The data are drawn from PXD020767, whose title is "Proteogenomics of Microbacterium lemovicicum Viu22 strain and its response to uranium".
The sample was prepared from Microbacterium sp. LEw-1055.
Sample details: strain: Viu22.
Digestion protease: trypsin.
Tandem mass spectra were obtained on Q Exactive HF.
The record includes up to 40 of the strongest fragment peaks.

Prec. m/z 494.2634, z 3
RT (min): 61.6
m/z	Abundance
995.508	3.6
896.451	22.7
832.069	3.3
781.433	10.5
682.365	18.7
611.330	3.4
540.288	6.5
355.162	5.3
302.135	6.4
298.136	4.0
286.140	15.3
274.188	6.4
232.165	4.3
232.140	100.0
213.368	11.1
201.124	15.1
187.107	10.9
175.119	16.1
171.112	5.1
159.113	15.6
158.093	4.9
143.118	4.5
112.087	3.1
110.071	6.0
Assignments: [(175.12, "y1 +R"), (274.19, "y2 +V"), (540.29, "y4 +HE"), (611.33, "y5 +A"), (682.37, "y6 +A"), (781.43, "y7 +V"), (896.45, "y8 +D"), (171.11, "b2 +IG"), (286.14, "b3 +D"), (158.09, "y1-NH3"), (143.12, "a2"), (159.11, "int SV-CO"), (187.11, "int SV"), (201.12, "int LS"), (302.14, "int SVD"), (110.07, "immonium H"), (112.09, "immonium R-NH3")]
Likeliest peptide: IGDLSVDVAAHEVR - almost certain, 99%
Formula: C63H105N19O22
Calculated monoisotopic mass: 1479.7682 Da
Share of listed intensity explained: 57%